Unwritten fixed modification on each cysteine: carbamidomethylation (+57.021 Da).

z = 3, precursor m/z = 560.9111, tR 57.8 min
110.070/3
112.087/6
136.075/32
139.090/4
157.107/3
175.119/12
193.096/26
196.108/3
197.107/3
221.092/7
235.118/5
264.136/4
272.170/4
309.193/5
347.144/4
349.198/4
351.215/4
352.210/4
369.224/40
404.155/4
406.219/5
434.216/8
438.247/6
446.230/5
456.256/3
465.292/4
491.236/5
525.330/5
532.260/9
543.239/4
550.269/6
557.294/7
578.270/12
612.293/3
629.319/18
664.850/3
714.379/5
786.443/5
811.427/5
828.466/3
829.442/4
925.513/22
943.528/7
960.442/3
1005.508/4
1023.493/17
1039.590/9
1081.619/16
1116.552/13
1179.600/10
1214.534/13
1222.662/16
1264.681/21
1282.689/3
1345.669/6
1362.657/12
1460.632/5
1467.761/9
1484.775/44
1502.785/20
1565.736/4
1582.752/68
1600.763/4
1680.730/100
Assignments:
  175.119 y1
  272.170 y2
  369.224 y3
  1023.493 y8
  434.216 b4
  491.236 b5
  157.107 y1-H2O
  351.215 y3-H2O
  438.247 y4-H3PO4
  828.466 y7-H3PO4
  925.513 y8-H3PO4
  197.107 b2-NH3
  349.198 a3
  406.219 a4
  110.070 imm H
  112.087 imm R-NH3
  136.075 imm Y
Interpretation: RGYGGS[Phospho]PPHRS[Phospho]PPR (confidence 99%)
Monoisotopic mass: 1679.7083 Da
Precursor error: +1.9 ppm
Intensity explained: 24%
Bond coverage: 6 of 13
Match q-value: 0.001
Order not shown by the fragments: R1-G4, P7-S11

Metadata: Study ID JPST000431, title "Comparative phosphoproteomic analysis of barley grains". The study asks how abscisic acid signalling through protein phosphorylation changes during after-ripening, when barley seed dormancy is lost. Phosphoproteomes of embryos from barley grains were compared. The protease used was trypsin. Data acquired on TripleTOF 5600.